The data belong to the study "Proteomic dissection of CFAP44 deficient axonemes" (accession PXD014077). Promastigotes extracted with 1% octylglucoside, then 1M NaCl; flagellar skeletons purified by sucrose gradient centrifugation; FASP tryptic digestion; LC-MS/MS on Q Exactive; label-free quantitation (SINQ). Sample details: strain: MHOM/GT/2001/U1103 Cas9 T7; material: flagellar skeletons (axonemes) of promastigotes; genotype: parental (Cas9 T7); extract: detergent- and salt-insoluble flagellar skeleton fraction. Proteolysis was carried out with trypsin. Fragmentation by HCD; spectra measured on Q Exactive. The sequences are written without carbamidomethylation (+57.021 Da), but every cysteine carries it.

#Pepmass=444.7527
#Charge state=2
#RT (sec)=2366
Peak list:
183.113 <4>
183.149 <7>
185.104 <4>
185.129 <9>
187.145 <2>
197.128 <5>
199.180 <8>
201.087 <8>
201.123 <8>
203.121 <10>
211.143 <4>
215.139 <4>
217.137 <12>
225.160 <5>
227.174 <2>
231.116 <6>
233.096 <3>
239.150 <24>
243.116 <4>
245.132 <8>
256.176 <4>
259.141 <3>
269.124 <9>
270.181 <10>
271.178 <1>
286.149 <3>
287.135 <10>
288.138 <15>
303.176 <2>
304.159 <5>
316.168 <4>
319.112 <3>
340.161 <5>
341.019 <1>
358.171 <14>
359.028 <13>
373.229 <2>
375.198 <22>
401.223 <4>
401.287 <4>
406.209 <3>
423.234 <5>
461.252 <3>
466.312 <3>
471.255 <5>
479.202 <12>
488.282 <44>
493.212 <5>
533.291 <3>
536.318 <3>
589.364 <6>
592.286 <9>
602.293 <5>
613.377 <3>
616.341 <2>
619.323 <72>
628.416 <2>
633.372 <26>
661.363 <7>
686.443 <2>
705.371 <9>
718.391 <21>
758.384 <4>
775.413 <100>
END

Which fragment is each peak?
y_2 +ER at 304.159 | y_3 +A at 375.198 | y_4 +L at 488.282 | y_5 +M at 619.323 | y_6 +V at 718.391 | y_7 +G at 775.413 | b_3 +IGV at 270.181 | b_4 +M at 401.223 | y_2-H2O at 286.149 | y_2-NH3 at 287.135 | y_3-NH3 at 358.171 | y_4-NH3 at 471.255 | y_5-NH3 at 602.293 | y_7-NH3 at 758.384 | a_4 at 373.229 | LA internal at 185.129 | AE internal at 201.087 | VM-CO internal at 203.121 | ML-CO internal at 217.137 | VM internal at 231.116 | ML internal at 245.132 | GVM internal at 288.138 | MLA internal at 316.168

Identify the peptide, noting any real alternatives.
IGVMLAER
ID confidence: 99%
Alternatives: none found

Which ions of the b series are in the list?
b3 and b4.

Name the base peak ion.
m/z 775.413: y_7, the last 7 residues (GVMLAER), charge 1+.